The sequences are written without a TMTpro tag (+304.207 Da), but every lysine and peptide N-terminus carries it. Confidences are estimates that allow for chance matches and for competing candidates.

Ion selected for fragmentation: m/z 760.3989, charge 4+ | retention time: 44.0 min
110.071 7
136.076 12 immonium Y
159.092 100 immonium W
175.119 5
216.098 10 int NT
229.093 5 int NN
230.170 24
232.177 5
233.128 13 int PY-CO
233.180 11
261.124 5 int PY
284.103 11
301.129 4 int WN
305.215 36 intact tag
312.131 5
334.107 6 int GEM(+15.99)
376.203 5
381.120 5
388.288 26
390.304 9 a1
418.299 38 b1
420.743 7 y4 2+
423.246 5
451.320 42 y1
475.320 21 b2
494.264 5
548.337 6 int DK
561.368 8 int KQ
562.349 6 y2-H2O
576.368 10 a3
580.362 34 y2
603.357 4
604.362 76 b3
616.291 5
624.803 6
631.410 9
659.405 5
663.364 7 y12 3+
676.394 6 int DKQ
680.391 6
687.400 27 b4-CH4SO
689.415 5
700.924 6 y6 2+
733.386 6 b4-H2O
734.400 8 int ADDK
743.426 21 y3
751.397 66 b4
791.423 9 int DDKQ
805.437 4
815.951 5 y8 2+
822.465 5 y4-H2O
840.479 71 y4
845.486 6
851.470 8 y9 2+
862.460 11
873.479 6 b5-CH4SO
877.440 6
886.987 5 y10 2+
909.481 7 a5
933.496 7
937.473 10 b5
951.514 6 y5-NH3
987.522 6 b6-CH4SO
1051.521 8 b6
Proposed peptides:
1) LGEM(+15.99)WNNTAADDKQPYEK: confident
Chemical formula: C115[13C]21H211N27[15N]6O42S; Explained intensity: 80%; Backbone bonds with an ion: 14 of 17; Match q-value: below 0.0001; From protein: High mobility group protein B1 (HMGB1, P09429); Residues: 129-146; Observed mass: 3037.566 Da; Order not fixed by the main ion series: N7-T8, K13-Q14

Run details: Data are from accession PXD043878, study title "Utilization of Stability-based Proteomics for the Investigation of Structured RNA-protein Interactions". The analysed material came from Homo sapiens. Conditions of this sample: strain: LNCaP; material: nuclear lysate. The peptides come from proteins digested with trypsin. These are HCD spectra acquired on Orbitrap Exploris 480.